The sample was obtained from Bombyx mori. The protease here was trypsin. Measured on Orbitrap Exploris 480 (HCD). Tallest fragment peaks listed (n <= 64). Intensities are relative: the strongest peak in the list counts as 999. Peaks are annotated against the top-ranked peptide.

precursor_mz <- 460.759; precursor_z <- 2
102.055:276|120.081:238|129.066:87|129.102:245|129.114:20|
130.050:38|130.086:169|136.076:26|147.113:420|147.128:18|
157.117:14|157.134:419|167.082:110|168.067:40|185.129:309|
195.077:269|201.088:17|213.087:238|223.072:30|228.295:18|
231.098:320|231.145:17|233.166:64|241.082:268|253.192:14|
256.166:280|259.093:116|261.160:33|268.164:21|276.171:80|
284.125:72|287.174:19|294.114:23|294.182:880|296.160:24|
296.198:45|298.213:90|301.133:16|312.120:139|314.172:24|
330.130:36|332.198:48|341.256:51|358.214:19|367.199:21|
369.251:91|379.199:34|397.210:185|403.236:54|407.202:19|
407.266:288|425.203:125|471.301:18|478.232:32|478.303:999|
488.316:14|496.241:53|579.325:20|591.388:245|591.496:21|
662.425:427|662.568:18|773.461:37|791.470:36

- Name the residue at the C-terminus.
  That is lysine (K).

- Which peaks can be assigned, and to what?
  a1 102.055; Imm-F 120.081; y1-H2O 129.102; y1-NH3 130.086; y1 147.113; internal AI-CO 157.134; internal AI 185.129; internal EA 201.088; a2 231.098; y4-NH3 2+ 231.145; internal LF-CO 233.166; b2-H2O 241.082; internal AIA 256.166; b2 259.093; internal LF 261.160; y2-H2O 276.171; y2 294.182; internal EAI-H2O 296.160; y5 2+ 296.198; internal IAL 298.213; b3-H2O 312.120; internal EAI 314.172; b3 330.130; internal ALF 332.198; internal AIAL 369.251; y3 407.266; b4-H2O 425.203; y4 478.303; b5-H2O 496.241; y5 591.388; y6 662.425; y7-H2O 773.461; y7 791.470

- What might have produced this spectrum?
  EEAIALFK [very high]

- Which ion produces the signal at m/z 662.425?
  The identity of the m/z 662.425 peak is y6: the last 6 residues (AIALFK), charge 1+.

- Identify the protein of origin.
  Arylphorin (100862800, G9I6Y1), residues 103 to 110; the same sequence is also encoded elsewhere (other genes: 1).

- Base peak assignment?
  Assignment for m/z 478.303: y4, i.e. the last 4 residues (ALFK), charge 1+.

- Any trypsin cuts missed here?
  Missed sites: 0.